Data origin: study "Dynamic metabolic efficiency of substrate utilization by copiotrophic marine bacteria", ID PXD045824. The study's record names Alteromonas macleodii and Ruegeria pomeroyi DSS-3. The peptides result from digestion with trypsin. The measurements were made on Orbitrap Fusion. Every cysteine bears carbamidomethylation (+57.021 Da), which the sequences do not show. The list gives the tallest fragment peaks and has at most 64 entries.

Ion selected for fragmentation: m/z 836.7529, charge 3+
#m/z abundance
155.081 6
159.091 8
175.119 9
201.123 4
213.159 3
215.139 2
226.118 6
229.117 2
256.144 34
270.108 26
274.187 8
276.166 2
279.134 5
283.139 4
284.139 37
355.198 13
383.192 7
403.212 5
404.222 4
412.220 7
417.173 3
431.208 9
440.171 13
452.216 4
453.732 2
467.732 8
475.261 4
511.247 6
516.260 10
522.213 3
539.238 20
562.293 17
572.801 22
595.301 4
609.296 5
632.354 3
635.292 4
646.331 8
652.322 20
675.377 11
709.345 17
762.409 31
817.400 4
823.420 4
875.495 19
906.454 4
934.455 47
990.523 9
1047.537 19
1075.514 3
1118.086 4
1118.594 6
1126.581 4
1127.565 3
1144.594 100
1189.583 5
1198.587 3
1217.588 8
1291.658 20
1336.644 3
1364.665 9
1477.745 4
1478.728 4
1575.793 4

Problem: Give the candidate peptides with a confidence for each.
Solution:
1. NGMHVLGPQPWFPGDISLSAQTR: 0.99

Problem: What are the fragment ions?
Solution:
m/z 155.081: internal GP
m/z 159.091: imm. W
m/z 175.119: y1+
m/z 201.123: internal IS
m/z 213.159: internal VL
m/z 226.118: internal PQ
m/z 229.117: internal DI
m/z 256.144: internal PW-CO
m/z 270.108: internal PGD
m/z 276.166: y2+
m/z 283.139: internal GPQ
m/z 284.139: internal PW
m/z 383.192: internal PGDI
m/z 404.222: y3+
m/z 431.208: internal PWF
m/z 440.171: b4+
m/z 467.732: b9++
m/z 475.261: y4+
m/z 511.247: a5+
m/z 516.260: b10++
m/z 522.213: b5-NH3+
m/z 539.238: b5+
m/z 562.293: y5+
m/z 572.801: y11++
m/z 609.296: b11++
m/z 635.292: b6-NH3+
m/z 646.331: y12++
m/z 652.322: b6+
m/z 675.377: y6+
m/z 709.345: b7+
m/z 762.409: y7+
m/z 875.495: y8+
m/z 906.454: a9+
m/z 934.455: b9+
m/z 990.523: y9+
m/z 1047.537: y10+
m/z 1126.581: y11-H2O+
m/z 1127.565: y11-NH3+
m/z 1144.594: y11+
m/z 1217.588: b11+
m/z 1291.658: y12+
m/z 1364.665: b12+
m/z 1477.745: y13+

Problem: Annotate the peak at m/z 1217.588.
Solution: The m/z 1217.588 peak is b11+, meaning the first 11 residues (NGMHVLGPQPW), charge 1+.

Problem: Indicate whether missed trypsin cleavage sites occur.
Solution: No missed cleavages.

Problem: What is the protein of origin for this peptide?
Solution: Tyrosinase domain protein (SPO1405, Q5LTK9, Ruegeria pomeroyi), residues 156 to 178.

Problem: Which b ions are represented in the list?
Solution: b4, b5, b6, b7, b9, b10, b11 and b12.